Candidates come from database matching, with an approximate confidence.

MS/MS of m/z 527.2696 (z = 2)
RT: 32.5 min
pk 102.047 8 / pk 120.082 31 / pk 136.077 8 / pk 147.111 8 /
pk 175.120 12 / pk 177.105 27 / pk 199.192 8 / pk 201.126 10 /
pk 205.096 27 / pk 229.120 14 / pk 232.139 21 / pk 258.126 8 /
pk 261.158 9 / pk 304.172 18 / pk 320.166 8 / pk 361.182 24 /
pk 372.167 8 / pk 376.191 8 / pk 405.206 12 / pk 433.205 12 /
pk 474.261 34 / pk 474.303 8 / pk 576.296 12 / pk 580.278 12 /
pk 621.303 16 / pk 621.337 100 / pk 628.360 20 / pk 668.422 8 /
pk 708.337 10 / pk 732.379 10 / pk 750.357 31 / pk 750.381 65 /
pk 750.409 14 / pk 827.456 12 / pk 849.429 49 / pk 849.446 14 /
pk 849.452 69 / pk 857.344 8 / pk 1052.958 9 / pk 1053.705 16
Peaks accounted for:
175.120 → y1
232.139 → y2
361.182 → y3
474.261 → y4
621.337 → y5
750.381 → y6
849.446 → y7
205.096 → b2
433.205 → b4
580.278 → b5
229.120 → y4-17^2
732.379 → y6-18
177.105 → a2
261.158 → int. FL
120.082 → Imm-F
Potential peptides:
  GFVEFLEGR: 99%
Modified residues: none | Mass error: -4.2 ppm | Cleavages seen: 7 of 8 | Precursor neutral mass: 1052.525 Da

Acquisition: Species sampled: Taenia hydatigena. Digested with trypsin. The instrument was TripleTOF 5600.